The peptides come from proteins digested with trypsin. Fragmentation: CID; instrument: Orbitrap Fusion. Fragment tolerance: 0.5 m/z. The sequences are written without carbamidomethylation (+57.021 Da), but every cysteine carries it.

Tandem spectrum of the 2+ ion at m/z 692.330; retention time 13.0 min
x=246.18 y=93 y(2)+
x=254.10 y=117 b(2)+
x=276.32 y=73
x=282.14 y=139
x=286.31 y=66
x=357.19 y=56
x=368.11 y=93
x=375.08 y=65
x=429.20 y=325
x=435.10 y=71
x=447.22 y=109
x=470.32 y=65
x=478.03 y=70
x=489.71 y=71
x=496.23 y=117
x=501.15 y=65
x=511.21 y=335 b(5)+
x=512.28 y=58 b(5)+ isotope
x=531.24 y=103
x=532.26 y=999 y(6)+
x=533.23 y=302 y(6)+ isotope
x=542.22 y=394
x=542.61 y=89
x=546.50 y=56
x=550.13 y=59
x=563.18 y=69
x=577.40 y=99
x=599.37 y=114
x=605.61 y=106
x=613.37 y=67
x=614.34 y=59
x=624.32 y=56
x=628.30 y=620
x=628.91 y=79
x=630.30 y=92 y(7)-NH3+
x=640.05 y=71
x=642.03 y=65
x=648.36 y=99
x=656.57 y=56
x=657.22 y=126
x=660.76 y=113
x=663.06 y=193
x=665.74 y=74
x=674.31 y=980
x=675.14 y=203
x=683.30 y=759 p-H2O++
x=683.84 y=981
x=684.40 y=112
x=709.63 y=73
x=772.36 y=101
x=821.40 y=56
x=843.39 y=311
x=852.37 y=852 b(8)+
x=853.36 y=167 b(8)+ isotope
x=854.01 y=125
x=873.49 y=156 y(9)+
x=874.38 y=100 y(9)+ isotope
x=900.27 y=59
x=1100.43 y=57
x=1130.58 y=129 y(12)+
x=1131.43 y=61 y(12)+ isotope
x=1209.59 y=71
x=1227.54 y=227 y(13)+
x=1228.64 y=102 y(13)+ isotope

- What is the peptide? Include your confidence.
  RPGAEPEDSGAAAR
Reliability: 0.99
Other possibilities: none

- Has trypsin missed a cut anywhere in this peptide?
  Zero.

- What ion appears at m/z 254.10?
  Ion: b(2)+. m/z: 254.10. Corresponds to the first 2 residues (RP), charge 1+.

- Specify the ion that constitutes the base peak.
  m/z 532.26 represents y(6)+, namely the last 6 residues (SGAAAR), charge 1+.